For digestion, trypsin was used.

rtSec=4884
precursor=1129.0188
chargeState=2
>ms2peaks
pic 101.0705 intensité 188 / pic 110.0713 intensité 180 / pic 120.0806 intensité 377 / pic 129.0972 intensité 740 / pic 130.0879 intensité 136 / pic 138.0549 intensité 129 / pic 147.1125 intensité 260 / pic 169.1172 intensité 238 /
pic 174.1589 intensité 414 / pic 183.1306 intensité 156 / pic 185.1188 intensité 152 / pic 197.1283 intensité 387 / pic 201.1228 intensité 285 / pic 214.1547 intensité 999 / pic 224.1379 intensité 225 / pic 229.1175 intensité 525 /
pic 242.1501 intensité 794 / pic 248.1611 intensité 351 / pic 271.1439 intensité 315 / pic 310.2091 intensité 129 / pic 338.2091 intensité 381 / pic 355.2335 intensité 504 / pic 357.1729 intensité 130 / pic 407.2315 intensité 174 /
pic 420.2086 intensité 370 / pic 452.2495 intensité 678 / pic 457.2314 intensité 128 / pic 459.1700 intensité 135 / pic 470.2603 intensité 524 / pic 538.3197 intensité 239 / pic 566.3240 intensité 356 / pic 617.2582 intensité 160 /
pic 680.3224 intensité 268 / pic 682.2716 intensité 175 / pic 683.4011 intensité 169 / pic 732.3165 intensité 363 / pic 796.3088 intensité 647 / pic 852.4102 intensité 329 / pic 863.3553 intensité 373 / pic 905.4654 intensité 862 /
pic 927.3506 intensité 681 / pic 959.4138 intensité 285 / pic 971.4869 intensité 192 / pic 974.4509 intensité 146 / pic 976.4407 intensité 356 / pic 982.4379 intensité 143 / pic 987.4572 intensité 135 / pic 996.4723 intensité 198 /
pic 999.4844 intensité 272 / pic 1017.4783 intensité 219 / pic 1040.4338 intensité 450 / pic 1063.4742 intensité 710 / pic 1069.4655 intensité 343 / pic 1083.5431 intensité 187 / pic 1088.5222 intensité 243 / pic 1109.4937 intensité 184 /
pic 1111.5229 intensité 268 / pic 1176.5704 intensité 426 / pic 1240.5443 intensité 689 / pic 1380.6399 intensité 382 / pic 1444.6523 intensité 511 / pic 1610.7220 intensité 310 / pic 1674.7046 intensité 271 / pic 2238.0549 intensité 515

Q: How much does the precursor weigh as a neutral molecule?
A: Neutral mass: 2256.023 Da; formula: (m/z − 1.00728) × 2.

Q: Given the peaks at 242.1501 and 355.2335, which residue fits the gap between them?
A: Between the peaks lies a gap of 113.0834, matching leucine or isoleucine (L/I), for which the residue mass is 113.0841.

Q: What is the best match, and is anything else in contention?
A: QLLDIDDGFLSLMNM[Oxidation]DGDTK (prob. 0.99)

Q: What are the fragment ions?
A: 214.1547 (a2), 242.1501 (b2), 1063.4742 (y10-CH4SO), 1240.5443 (y11), 927.3506 (y8), 452.2495 (b4-H2O), 796.3088 (y7), 229.1175 (LD internal), 470.2603 (b4), 1444.6523 (y13), 355.2335 (b3), 1040.4338 (y9), 1380.6399 (y13-CH4SO), 338.2091 (b3-NH3), 120.0806 (immonium F), 863.3553 (y8-CH4SO), 420.2086 (y4), 732.3165 (y7-CH4SO), 976.4407 (y9-CH4SO), 566.3240 (b5-NH3), 248.1611 (y2), 852.4102 (b8-H2O), 201.1228 (LS internal), 999.4844 (b9-H2O), 1674.7046 (y15), 147.1125 (y1), 224.1379 (b2-H2O), 1017.4783 (b9), 101.0705 (a1), 682.2716 (y6), 130.0879 (y1-NH3), 459.1700 (DIDD internal), 457.2314 (LDID internal)

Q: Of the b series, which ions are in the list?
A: b2, b3, b4 and b9.

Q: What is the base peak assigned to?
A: Identity of m/z 214.1547: a2 - the first 2 residues (QL), charge 1+, minus CO.

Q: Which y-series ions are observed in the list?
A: y1, y2, y4, y6, y7, y8, y9, y11, y13 and y15.

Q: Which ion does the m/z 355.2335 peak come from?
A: mz=355.2335; ion=b3; description=the first 3 residues (QLL), charge 1+